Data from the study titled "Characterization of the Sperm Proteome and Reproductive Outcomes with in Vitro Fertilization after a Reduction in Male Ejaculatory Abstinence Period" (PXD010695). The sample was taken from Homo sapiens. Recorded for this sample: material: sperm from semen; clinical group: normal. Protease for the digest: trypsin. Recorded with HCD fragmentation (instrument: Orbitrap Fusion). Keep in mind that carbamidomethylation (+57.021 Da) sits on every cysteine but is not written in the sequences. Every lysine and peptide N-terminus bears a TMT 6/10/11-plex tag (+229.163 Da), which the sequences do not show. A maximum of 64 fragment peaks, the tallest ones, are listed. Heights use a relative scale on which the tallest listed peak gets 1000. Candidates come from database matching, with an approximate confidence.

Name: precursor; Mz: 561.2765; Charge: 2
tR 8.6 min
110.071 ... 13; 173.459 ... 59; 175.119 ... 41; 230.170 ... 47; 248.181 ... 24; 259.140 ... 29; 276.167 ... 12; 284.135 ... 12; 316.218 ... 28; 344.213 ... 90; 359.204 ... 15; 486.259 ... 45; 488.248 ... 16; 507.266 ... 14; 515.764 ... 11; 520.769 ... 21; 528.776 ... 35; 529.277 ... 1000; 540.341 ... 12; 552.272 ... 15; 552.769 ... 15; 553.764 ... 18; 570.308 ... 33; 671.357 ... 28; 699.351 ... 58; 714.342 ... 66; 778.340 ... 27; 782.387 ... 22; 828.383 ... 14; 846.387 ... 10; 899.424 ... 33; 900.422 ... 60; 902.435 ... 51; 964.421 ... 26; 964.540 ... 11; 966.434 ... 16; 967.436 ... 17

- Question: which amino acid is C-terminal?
  The residue is arginine (R).

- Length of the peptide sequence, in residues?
  7 residues long.

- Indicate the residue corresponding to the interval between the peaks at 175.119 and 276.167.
  The spacing of 101.048 matches threonine (T), whose residue mass is 101.048.

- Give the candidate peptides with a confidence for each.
  1. NPEEM[Oxidation]TR [near certain, 99%]

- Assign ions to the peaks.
  175.119 → y1
230.170 → intact tag
259.140 → y2-NH3
276.167 → y2
316.218 → a1
344.213 → b1
359.204 → y3-CH4SO
488.248 → y4-CH4SO
529.277 → p-CH4SO++
552.272 → p-H2O++
552.769 → p-NH3++
570.308 → b3
671.357 → a4
699.351 → b4
714.342 → y6-CH4SO
778.340 → y6
782.387 → b5-CH4SO
828.383 → b5-H2O
846.387 → b5

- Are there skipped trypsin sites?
  No site was missed.